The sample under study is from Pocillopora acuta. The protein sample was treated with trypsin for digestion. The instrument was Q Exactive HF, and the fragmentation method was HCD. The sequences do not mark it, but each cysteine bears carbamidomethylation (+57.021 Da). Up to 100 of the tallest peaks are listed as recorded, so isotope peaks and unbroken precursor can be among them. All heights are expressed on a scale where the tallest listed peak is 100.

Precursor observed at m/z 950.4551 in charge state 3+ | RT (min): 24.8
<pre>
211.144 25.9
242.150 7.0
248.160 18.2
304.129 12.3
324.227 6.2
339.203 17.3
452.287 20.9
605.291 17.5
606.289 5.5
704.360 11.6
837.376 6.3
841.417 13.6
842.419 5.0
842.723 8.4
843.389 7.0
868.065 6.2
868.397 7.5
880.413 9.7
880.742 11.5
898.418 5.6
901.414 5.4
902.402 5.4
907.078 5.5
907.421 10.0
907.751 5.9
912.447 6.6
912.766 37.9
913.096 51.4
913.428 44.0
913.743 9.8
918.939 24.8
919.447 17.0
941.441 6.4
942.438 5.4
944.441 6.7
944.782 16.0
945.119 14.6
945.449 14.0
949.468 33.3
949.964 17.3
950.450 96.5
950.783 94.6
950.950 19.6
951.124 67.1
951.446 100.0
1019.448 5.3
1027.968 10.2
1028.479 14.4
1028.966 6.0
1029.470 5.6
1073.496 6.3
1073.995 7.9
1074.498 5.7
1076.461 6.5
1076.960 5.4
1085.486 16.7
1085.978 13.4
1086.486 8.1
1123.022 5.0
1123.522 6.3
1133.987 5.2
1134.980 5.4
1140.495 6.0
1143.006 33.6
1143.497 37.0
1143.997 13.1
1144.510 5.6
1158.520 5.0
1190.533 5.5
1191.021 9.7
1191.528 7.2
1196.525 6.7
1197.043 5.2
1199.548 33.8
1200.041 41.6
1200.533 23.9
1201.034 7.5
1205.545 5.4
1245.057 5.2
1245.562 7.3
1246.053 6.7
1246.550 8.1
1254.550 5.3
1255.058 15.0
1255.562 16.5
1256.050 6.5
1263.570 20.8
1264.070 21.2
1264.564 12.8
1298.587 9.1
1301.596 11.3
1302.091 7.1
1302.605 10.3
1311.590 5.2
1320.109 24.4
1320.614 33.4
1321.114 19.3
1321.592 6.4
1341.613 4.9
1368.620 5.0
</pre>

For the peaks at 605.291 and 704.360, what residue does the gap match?
The two peaks differ by 99.069; this matches valine (V), residue mass 99.068.

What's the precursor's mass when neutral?
Multiplying (m/z − 1.00728) by 3 gives a neutral mass of 2848.343 Da.

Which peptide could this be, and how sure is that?
LPLQIDDASRPETDEEQAHVNQDTK (99%)

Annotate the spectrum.
b2 = 211.144, int(LQ) = 242.150, y2 = 248.160, b3 = 324.227, int(PLQ) = 339.203, b4 = 452.287, y5 = 605.291, y5 iso1 = 606.289, y6 = 704.360, y7 = 841.417, y7 iso1 = 842.419, y23³⁺ = 880.413, y23³⁺ iso1 = 880.742, y8 = 912.447, prec-H2O³⁺ = 944.441, prec-NH3³⁺ = 944.782, prec-NH3³⁺ iso1 = 945.119, prec-NH3³⁺ iso2 = 945.449, prec³⁺ = 950.450, prec³⁺ iso1 = 950.783, prec³⁺ iso2 = 951.124, y18-NH3²⁺ = 1019.448, y18²⁺ = 1027.968, y18²⁺ iso1 = 1028.479, b19²⁺ = 1073.496, b19²⁺ iso1 = 1073.995, b19²⁺ iso2 = 1074.498, y19-H2O²⁺ = 1076.461, y19-H2O²⁺ iso1 = 1076.960, y19²⁺ = 1085.486, y19²⁺ iso1 = 1085.978, y19²⁺ iso2 = 1086.486, b20²⁺ = 1123.022, b20²⁺ iso1 = 1123.522, y20-H2O²⁺ = 1133.987, y20²⁺ = 1143.006, y21-H2O²⁺ = 1190.533, y21-NH3²⁺ = 1191.021, y21-NH3²⁺ iso1 = 1191.528, y21²⁺ = 1199.548, y21²⁺ iso1 = 1200.041, y21²⁺ iso2 = 1200.533, y21²⁺ iso3 = 1201.034, y22-H2O²⁺ = 1254.550, y22-NH3²⁺ = 1255.058, y22-NH3²⁺ iso1 = 1255.562, y22²⁺ = 1263.570, y22²⁺ iso1 = 1264.070, y22²⁺ iso2 = 1264.564, y11 = 1298.587, b23²⁺ = 1301.596, b23²⁺ iso1 = 1302.091, y23-NH3²⁺ = 1311.590, y23²⁺ = 1320.109, y23²⁺ iso1 = 1320.614, y23²⁺ iso2 = 1321.114, y24²⁺ = 1368.620